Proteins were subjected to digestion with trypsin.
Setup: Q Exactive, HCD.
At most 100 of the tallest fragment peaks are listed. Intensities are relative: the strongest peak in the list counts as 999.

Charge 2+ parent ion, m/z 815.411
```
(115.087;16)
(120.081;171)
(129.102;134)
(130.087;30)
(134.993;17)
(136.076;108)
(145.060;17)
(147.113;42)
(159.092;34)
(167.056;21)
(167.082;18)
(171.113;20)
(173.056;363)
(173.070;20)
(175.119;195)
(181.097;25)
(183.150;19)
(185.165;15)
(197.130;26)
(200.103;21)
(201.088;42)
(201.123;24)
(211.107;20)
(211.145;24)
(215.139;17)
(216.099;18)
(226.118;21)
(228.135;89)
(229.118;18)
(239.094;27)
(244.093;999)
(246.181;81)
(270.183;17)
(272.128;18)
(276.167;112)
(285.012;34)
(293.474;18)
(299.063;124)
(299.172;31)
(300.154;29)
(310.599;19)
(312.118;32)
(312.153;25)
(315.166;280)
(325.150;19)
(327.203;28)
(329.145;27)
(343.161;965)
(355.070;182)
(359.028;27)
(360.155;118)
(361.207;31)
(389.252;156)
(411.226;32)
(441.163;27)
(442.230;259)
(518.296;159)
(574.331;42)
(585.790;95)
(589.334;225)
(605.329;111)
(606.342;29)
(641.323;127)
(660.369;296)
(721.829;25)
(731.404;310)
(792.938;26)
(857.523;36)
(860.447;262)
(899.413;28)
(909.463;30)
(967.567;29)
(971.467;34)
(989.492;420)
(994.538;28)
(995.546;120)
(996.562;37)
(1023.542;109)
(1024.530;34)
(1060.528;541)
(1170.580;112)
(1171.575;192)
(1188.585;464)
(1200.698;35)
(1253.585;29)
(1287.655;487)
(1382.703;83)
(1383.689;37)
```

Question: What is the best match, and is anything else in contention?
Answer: [Carbamyl]-EAVVQAEEAAAEITR
Assignment confidence: 0.90

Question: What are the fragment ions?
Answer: 175.119 -> y1, 276.167 -> y2, 389.252 -> y3, 518.296 -> y4, 589.334 -> y5, 660.369 -> y6, 731.404 -> y7, 860.447 -> y8, 989.492 -> y9, 1060.528 -> y10, 1188.585 -> y11, 1287.655 -> y12, 173.056 -> b1, 244.093 -> b2, 343.161 -> b3, 442.230 -> b4, 641.323 -> b6, 899.413 -> b8, 1170.580 -> y11-H2O, 585.790 -> y11-H2O++, 325.150 -> b3-H2O, 145.060 -> a1, 216.099 -> a2, 315.166 -> a3, 171.113 -> internal-AV, 197.130 -> internal-IT-H2O, 200.103 -> internal-QA, 201.088 -> internal-AE, 215.139 -> internal-IT, 228.135 -> internal-VQ, 270.183 -> internal-AVV, 299.172 -> internal-VQA, 327.203 -> internal-VVQ, 329.145 -> internal-QAE

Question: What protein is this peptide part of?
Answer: Nucleolar protein 56 (Nop56, Q9D6Z1), residues 423 to 437.